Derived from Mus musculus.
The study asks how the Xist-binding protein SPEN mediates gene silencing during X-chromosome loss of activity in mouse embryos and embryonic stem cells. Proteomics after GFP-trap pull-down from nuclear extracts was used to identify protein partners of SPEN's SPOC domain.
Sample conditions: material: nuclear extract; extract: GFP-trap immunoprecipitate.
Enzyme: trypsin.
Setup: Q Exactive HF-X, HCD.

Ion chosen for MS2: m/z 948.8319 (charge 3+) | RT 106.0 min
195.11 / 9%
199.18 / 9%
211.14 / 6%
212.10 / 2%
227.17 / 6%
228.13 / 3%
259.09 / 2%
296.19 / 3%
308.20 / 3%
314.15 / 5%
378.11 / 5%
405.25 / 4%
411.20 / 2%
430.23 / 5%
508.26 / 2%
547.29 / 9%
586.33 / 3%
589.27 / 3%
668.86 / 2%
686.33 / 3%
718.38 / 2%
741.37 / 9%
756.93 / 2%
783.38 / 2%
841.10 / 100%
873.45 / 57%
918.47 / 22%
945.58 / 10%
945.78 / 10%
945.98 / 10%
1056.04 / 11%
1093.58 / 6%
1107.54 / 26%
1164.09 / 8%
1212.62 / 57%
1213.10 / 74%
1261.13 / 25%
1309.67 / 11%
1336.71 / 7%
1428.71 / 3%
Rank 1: LLPPPICFQGPFVQVDELMEIFRR (prob. 90%)
Mods: none
Precursor error: -4.5 ppm
Share of listed intensity explained: 69%
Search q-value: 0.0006
Marked peaks: {"y4++": 296.19, "y8": 1093.58, "y8++": 547.29, "y11++ +QVD": 718.38, "y15++": 918.47, "y17++ +FQ": 1056.04, "y18++ +C": 1107.54, "y19++ +I": 1164.09, "y20++ +P": 1212.62, "y21++ +P": 1261.13, "y21+++": 841.10, "y22++ +P": 1309.67, "y22+++": 873.45, "b2 +LL": 227.17, "a2": 199.18, "int. LPP": 308.20, "int. PIC": 314.15, "int. LPPP": 405.25, "int. PPIC": 411.20, "int. PPPIC": 508.26, "int. PICFQ": 589.27, "int. PPICFQ": 686.33}